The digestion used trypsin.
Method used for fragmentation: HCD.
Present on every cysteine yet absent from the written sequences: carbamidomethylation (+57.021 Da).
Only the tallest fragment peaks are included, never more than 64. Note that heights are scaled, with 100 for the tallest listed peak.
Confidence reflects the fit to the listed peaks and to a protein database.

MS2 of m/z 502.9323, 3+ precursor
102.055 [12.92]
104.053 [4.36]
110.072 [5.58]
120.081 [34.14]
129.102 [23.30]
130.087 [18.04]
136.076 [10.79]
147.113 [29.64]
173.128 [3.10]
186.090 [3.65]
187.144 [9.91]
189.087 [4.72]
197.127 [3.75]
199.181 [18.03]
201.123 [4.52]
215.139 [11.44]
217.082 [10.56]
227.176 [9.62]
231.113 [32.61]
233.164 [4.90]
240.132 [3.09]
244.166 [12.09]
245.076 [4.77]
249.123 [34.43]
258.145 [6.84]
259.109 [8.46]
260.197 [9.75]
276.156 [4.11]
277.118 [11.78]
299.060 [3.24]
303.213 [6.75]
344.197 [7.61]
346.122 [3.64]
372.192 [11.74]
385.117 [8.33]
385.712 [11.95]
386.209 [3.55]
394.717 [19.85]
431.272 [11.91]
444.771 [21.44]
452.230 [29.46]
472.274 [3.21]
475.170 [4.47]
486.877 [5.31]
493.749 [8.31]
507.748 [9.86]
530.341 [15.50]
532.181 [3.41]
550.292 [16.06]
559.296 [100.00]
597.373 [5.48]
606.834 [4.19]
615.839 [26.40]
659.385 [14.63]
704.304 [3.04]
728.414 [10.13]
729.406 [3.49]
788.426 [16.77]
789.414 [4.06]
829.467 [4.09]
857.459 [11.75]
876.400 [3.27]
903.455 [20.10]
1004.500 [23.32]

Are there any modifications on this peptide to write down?
Nope.

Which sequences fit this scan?
EFILTDEEVQRK
Confidence: confident, 99%

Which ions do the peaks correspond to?
559.296 y9^2, 249.123 a2, 120.081 immonium F, 147.113 y1, 452.230 y7^2, 615.839 y10^2, 1004.500 y8, 129.102 y1-18, 903.455 y7, 394.717 y6^2, 130.087 y1-17, 199.181 internal IL-28, 788.426 y6, 550.292 y9-18^2, 530.341 y4, 659.385 y5, 102.055 a1, 385.712 y6-18^2, 431.272 y3, 277.118 b2, 372.192 b3-18, 215.139 internal LT, 217.082 internal TD, 187.144 internal LT-28, 227.176 internal IL, 259.109 b2-18, 493.749 y8-18^2, 303.213 y2, 245.076 internal DE, 189.087 internal TD-28, 475.170 internal TDEE, 606.834 y10-18^2, 197.127 internal LT-18, 346.122 internal TDE

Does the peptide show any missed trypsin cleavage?
Count: 1. Location: after R11.

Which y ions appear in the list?
y1, y2, y3, y4, y5, y6, y7, y8, y9 and y10.